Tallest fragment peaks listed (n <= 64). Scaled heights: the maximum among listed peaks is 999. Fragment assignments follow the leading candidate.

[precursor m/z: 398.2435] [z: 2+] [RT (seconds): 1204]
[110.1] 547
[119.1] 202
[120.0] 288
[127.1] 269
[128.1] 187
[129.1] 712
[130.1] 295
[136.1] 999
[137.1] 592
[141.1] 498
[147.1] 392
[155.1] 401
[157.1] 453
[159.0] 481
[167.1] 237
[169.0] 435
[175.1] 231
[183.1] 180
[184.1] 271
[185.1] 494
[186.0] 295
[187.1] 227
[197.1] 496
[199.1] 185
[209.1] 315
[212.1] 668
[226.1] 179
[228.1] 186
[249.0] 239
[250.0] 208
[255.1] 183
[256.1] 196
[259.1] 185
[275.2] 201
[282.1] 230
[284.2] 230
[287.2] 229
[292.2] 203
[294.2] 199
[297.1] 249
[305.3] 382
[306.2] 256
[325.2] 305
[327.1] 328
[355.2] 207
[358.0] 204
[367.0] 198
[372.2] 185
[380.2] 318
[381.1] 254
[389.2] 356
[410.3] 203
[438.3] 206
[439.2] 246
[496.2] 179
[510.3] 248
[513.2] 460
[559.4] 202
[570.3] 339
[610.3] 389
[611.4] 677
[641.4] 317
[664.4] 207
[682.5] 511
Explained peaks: 155.1 (y1 +K(+8)), 212.1 (y2 +G), 325.2 (y3 +L), 439.2 (y4 +N), 510.3 (y5 +A), 611.4 (y6 +T), 682.5 (y7 +A), 185.1 (b2 +IA), 641.4 (b7), 664.4 (y7-H2O), 167.1 (b2-H2O), 157.1 (a2), 389.2 (precursor-H2O++)
Peptide: IATANLGK(+8), confident
Chemical formula: C28[13C]6H62N8[15N]2O11 | Precursor error: -2.1 ppm | Cleavages seen: 7 of 7 | Protein: Transmembrane protein 214 (TMEM214, Q6NUQ4) | Protein's organism: Homo sapiens | Precursor neutral mass: 794.472 Da | Residues whose order the peaks leave open: none

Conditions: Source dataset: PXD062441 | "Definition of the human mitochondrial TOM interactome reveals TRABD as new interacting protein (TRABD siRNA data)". The sample material stems from Homo sapiens. Sample details: strain: HEK293 Flp-In T-REx; material: whole cell lysate; medium: SILAC DMEM high glucose with 10% dialyzed FBS; time: 72 h after siRNA transfection; silac mix: TRABD siRNA versus non-targeting siRNA. Protease used: trypsin. Acquisition details: instrument Orbitrap Ascend, fragmentation HCD. Fragment masses are of low resolution, good to about 0.5 m/z.